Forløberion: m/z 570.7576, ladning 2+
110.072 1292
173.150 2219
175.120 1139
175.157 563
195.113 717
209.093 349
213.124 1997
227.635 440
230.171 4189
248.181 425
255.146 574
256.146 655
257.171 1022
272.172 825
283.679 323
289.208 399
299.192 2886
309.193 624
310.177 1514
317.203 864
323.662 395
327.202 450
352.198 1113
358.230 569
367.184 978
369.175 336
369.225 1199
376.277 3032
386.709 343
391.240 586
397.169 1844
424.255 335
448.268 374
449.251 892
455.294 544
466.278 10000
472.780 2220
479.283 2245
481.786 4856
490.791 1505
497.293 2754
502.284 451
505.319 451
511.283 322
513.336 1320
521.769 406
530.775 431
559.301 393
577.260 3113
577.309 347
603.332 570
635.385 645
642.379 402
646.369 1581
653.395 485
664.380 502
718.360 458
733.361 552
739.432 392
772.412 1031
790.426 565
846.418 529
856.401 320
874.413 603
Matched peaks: y1 (175.12), tag ion (230.17), y2-NH3 (255.15), y2 (272.17), y3-NH3 (352.20), a1 (369.18), y3 (369.23), b1 (397.17), y4-H2O (448.27), y4-NH3 (449.25), y4 (466.28), p-H3PO4++ (521.77), b3-H3PO4 (577.26), y6-H3PO4 (646.37)
Top candidate: (tmt)-S(ph)PT(ph)PPPR (firm)
Elemental formula: C41[13C]4H76N11[15N]O18P2
Monoisotopic mass: 1139.4980 Da
Mass error: +2.3 ppm
Intensity explained: 37%
Protein match: Serine/arginine repetitive matrix protein 1 (Srrm1, Q52KI8)
Location: 591-597
Organism: Mus musculus
Observed mass: 1139.501 Da
Residues the ladder does not order: P2-T3

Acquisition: Species sampled: Mus musculus. The study examines signaling changes underlying beta-cell dysfunction in obese diabetic db/db mice and their recovery toward a normal phenotype when moved from a hyperglycemic to a euglycemic environment. Pancreatic islets from db/db and wild-type mice were profiled by TMT-based quantitative phosphoproteomics and sialylated N-glycopeptide proteomics. Conditions of this sample: strain: C57BL/6J; material: pancreatic islets.